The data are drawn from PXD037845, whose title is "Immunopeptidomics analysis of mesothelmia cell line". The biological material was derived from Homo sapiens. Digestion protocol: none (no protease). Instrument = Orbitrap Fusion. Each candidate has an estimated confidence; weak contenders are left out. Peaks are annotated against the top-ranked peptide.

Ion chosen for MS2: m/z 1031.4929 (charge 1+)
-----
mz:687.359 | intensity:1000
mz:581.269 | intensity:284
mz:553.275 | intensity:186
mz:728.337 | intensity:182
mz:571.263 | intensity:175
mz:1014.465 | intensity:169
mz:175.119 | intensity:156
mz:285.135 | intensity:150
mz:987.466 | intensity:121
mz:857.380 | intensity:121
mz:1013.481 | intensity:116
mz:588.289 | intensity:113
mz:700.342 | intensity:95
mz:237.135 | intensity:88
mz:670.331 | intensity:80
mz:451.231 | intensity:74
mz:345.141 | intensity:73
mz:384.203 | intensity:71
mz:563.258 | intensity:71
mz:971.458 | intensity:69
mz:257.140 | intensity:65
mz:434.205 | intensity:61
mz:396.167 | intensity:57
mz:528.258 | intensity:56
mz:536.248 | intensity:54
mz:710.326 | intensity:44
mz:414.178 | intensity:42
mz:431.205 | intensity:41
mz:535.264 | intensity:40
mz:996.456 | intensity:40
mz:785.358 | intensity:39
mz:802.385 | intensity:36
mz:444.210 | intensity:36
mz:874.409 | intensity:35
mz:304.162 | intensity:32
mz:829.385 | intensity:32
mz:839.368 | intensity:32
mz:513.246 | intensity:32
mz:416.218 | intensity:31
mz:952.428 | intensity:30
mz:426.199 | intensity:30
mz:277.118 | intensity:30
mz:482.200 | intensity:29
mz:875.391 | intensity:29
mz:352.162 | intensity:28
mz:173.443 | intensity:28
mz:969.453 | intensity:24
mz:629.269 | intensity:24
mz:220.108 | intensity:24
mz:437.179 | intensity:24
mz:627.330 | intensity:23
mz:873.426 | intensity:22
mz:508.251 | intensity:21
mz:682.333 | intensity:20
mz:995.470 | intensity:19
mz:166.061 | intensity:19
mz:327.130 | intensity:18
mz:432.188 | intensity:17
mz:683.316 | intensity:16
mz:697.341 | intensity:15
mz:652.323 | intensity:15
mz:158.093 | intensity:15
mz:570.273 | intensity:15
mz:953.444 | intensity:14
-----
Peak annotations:
* 175.12 = y1 +R
* 304.16 = y2 +E
* 451.23 = y3 +F
* 588.29 = y4 +H
* 687.36 = y5 +V
* 802.39 = y6 +D
* 873.43 = y7 +A
* 345.14 = b4
* 444.21 = b5 +V
* 581.27 = b6 +H
* 728.34 = b7 +F
* 857.38 = b8 +E
* 571.26 = y4-NH3
* 670.33 = y5-NH3
* 785.36 = y6-NH3
* 327.13 = b4-H2O
* 426.20 = b5-H2O
* 563.26 = b6-H2O
* 710.33 = b7-H2O
* 839.37 = b8-H2O
* 416.22 = a5
* 553.28 = a6
* 700.34 = a7
* 829.39 = a8
* 1013.48 = p-H2O
* 1014.47 = p-NH3
* 237.14 = int(VH)
* 257.14 = int(HF-CO)
* 277.12 = int(FE)
* 285.14 = int(HF)
* 352.16 = int(DVH)
* 384.20 = int(VHF)
* 396.17 = int(HFE-H2O)
* 414.18 = int(HFE)
* 513.25 = int(VHFE)
First choice: GTADVHFER [near certain, 99%]
Modified residues: none
Formula: C44H66N14O15
Mass error: +2.3 ppm
Backbone bonds with an ion: 7 of 8
Protein: THO complex subunit 4 (ALYREF, Q86V81)
Taxon: Homo sapiens